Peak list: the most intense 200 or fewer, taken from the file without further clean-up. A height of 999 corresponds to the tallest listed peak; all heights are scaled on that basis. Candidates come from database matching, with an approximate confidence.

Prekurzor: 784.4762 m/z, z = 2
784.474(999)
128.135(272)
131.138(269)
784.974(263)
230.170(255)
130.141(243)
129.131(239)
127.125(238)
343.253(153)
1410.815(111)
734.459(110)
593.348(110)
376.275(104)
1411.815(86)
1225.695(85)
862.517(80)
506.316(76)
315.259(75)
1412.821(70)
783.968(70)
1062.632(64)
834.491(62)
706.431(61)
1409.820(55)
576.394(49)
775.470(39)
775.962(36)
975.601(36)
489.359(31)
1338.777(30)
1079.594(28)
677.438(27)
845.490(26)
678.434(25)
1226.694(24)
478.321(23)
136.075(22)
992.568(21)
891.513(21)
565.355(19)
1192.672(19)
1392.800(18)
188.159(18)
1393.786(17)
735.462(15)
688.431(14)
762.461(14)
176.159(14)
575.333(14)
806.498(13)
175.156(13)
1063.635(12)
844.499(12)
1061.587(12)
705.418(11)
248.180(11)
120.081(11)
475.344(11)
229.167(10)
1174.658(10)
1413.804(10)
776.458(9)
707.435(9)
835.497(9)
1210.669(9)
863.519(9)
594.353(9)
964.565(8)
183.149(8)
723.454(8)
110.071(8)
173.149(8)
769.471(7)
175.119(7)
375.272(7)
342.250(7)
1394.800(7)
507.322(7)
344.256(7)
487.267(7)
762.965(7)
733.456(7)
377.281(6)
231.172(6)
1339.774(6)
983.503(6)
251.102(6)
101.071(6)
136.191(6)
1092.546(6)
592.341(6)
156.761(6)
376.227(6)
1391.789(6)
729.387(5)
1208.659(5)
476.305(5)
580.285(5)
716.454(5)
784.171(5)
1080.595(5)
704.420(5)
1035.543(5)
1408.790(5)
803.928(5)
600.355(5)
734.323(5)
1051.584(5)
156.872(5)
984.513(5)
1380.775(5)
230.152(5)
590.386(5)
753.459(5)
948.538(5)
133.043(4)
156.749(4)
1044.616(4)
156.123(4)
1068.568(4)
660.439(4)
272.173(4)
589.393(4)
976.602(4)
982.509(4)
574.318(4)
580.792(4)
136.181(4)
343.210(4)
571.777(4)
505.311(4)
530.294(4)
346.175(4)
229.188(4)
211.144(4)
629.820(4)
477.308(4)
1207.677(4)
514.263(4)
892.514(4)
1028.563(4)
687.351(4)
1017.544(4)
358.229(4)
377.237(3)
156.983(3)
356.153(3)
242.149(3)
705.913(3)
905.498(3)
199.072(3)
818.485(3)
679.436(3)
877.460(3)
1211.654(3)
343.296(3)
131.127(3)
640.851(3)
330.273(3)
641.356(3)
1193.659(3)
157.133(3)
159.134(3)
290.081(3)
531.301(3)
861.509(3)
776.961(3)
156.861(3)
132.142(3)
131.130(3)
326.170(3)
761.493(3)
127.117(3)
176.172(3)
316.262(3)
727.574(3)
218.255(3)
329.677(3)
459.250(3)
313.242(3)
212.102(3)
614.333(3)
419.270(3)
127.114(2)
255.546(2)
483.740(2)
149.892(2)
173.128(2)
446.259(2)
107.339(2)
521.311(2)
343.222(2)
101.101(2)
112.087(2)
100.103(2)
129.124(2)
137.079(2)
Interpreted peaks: y1 (376.275) | y2 (489.359) | y3 (576.394) | y4 (677.438) | y5 (734.459) | y6 (862.517) | y7 (975.601) | y8 (1062.632) | y9 (1225.695) | b1 (343.253) | b2 (506.316) | b3 (593.348) | b4 (706.431) | b5 (834.491) | b6 (891.513) | b7 (992.568) | b8 (1079.594) | b9 (1192.672) | y5-H2O (716.454) | y6-H2O (844.499) | y6-NH3 (845.490) | y8-H2O (1044.616) | y9-H2O (1207.677) | y9-NH3 (1208.659) | b3-H2O (575.333) | b8-H2O (1061.587) | b9-H2O (1174.658) | a1 (315.259) | a2 (478.321) | a3 (565.355) | a4 (678.434) | a5 (806.498) | a6 (863.519) | a7 (964.565) | parent-H2O^2 (775.470) | parent^2 (784.474) | int(IQ) (242.149) | int(YS) (251.102) | Q immonium (101.071) | Y immonium (136.075) | intact tag (230.170) | reporter (127.125) | reporter (128.135) | reporter (129.124) | reporter (129.131) | reporter (130.141) | reporter (131.130) | reporter (131.138) | reporter M+1 (132.142) | Y immonium M+1 (137.079) | intact tag M+1 (231.172) | a1 M+1 (316.262) | b1 M+1 (344.256) | y1 M+1 (377.281) | b2 M+1 (507.322) | b3 M+1 (594.353) | a4 M+1 (679.436) | b4 M+1 (707.435) | y5 M+1 (735.462) | parent^2 M+1 (784.974) | b5 M+1 (835.497) | b6 M+1 (892.514) | y7 M+1 (976.602) | y8 M+1 (1063.635) | b8 M+1 (1080.595) | y9 M+1 (1226.694)
Top hit: (+229.16)-LYSIQGTSLK(+229.16)
Certainty: 99%
Mods: a TMT 6/10/11-plex tag on the N-terminus and a TMT 6/10/11-plex tag on K10 | Chemical formula: C66[13C]8H124N14[15N]2O20 | Calculated monoisotopic mass: 1566.9387 Da | Precursor mass error: -0.5 ppm | Intensity explained: 80% | Backbone bonds with an ion: 9 of 9 | Precursor neutral mass: 1566.938 Da | Residues the ladder does not order: none

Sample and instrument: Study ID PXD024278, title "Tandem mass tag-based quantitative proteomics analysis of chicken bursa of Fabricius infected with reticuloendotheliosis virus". The sample derives from Gallus gallus. Recorded for this sample: strain: specific-pathogen-free chicken; material: bursa of Fabricius; fraction: 5. Protein cleavage by trypsin. Spectra were acquired by HCD fragmentation; the instrument was Q Exactive Plus.